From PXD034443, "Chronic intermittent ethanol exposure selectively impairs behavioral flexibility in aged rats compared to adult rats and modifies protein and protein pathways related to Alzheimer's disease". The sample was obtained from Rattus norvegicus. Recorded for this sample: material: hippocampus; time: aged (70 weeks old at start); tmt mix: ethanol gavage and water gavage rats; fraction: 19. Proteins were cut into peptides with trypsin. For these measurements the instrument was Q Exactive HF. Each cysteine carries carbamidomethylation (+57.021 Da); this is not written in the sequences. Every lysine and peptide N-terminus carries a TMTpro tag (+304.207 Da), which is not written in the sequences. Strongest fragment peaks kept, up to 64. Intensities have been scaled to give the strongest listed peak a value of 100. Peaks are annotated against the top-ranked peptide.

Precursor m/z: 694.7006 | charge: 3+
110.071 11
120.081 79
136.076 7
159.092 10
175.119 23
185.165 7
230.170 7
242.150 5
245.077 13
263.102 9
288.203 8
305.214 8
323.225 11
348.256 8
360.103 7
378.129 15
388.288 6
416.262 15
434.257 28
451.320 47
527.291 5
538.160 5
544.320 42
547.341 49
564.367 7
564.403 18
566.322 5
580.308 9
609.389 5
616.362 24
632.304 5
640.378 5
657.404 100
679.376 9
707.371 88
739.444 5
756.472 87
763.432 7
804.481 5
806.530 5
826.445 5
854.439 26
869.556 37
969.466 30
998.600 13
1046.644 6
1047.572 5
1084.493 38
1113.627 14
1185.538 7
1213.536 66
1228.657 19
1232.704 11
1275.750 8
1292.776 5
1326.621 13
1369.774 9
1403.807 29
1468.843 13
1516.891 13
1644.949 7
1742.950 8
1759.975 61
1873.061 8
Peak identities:
m/z 175.12: y1 +R
m/z 288.20: y2 +L
m/z 416.26: y3 +Q
m/z 544.32: y4 +Q
m/z 657.40: y5 +L
m/z 756.47: y6 +V
m/z 869.56: y7 +L
m/z 998.60: y8 +E
m/z 1113.63: y9 +D
m/z 1228.66: y10 +D
m/z 434.26: b1 +E
m/z 547.34: b2 +L
m/z 707.37: b3 +C
m/z 854.44: b4 +F
m/z 969.47: b5 +D
m/z 1084.49: b6 +D
m/z 1213.54: b7 +E
m/z 1326.62: b8 +L
m/z 527.29: y4-NH3
m/z 640.38: y5-NH3
m/z 739.44: y6-NH3
m/z 679.38: a3
m/z 826.45: a4
m/z 1185.54: a7
m/z 242.15: int. LQ
m/z 245.08: int. DE
m/z 263.10: int. FD
m/z 360.10: int. DDE
m/z 378.13: int. FDD
m/z 538.16: int. CFDD
m/z 120.08: immonium F
m/z 305.21: intact tag
Matches: {"ELCFDDELVLQQLR": "secure"}
Elemental formula: C85[13C]7H149N21[15N]2O29S
Calculated monoisotopic mass: 2081.0788 Da
Intensity explained: 69%
Cleavages seen: 13 of 13
Protein match: Unconventional myosin-IXb (Myo9b, Q63358)
Position in protein: 862-875
Organism: Rattus norvegicus
Order taken from the database: none